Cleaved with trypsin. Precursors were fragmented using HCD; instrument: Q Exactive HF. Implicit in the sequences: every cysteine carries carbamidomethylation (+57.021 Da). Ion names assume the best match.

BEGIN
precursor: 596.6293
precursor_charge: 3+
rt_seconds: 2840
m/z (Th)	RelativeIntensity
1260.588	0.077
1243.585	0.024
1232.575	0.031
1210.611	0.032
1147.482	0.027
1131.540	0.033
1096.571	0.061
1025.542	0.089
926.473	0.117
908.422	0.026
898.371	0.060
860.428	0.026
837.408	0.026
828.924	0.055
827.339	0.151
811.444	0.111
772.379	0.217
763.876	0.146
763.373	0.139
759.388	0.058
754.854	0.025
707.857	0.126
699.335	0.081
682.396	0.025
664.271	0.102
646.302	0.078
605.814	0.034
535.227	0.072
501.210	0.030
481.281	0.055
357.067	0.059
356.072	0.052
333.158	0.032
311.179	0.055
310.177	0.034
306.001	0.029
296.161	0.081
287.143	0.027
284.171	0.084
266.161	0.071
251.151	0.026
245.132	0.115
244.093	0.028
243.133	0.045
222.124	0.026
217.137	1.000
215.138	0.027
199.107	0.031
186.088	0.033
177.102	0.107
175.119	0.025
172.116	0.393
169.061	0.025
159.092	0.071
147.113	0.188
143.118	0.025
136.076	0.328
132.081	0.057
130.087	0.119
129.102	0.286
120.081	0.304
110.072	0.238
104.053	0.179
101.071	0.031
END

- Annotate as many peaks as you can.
  147.113: y1+, 284.171: y2+, 682.396: y5+, 811.444: y6+, 926.473: y7+, 1025.542: y8+, 1096.571: y9+, 1210.611: y10+, 605.814: y10++, 707.857: y12++, 772.379: y13++, 828.924: y14++, 245.132: b2+, 129.102: y1-H2O+, 130.087: y1-NH3+, 266.161: y2-H2O+, 699.335: y12-NH3++, 763.373: y13-H2O++, 763.876: y13-NH3++, 217.137: a2+, 186.088: int. NA, 215.138: int. IE-CO, 243.133: int. IE, 251.151: int. LH, 333.158: int. FNA, 104.053: Imm-M, 110.072: Imm-H, 120.081: Imm-F

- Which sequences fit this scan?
  MIEGFNAVDERELHK (confidence 99%)

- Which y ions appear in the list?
  y1, y2, y5, y6, y7, y8, y9, y10, y12, y13 and y14.

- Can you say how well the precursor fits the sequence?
  A theoretical m/z of 596.6297 puts the error at -0.6 ppm.

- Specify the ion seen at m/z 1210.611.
  The signal at m/z 1210.611 is annotated y10+: the last 10 residues (NAVDERELHK), charge 1+.

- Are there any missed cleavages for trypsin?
  1, on the C-terminal side of R11.